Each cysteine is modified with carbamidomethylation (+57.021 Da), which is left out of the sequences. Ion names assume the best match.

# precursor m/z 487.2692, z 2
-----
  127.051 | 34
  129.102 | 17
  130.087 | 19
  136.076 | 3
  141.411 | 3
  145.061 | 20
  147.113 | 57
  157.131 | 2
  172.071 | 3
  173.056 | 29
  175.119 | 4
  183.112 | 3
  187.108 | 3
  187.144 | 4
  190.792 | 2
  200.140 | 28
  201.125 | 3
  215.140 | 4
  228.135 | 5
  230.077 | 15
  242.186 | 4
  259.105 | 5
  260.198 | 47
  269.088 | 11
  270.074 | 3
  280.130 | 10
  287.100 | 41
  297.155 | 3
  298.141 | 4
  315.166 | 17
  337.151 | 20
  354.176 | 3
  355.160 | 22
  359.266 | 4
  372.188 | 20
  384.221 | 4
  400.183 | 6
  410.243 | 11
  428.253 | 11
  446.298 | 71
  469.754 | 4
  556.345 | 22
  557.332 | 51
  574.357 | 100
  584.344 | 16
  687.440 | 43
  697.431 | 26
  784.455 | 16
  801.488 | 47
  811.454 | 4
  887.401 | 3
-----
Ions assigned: y1-H2O = 129.102 | y1-NH3 = 130.087 | a2 = 145.061 | y1 = 147.113 | b2 = 173.056 | int. SV = 187.108 | int. NI-CO = 200.140 | y4-NH3++ = 215.140 | int. NI = 228.135 | int. DN = 230.077 | y2-H2O = 242.186 | a3 = 259.105 | y2 = 260.198 | b3-H2O = 269.088 | b3-NH3 = 270.074 | b3 = 287.100 | int. QSV-H2O = 297.155 | int. QSV = 315.166 | y3 = 359.266 | a4 = 372.188 | b4 = 400.183 | int. IQSV = 428.253 | y4 = 446.298 | y5-H2O = 556.345 | y5-NH3 = 557.332 | y5 = 574.357 | y6 = 687.440 | y7-NH3 = 784.455 | y7 = 801.488
Potential peptides:
1. GDNIQSVIK (confidence 99%)
PTMs: none
Elemental formula: C41H72N12O15
Theoretical neutral mass: 972.5240 Da
Precursor mass error: -0.2 ppm
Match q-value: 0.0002

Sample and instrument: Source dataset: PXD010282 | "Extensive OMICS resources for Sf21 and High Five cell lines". Organisms in this study: Spodoptera frugiperda and Trichoplusia ni. Conditions of this sample: strain: High Five; material: cells; extract: tryptic peptides, high pH reversed-phase prefractionated; method: MaxQuant Andromeda peak list, HCD FTMS. Digested with trypsin. The peak lists were processed by MaxQuant, which moves fragments of known charge to their 1+ m/z.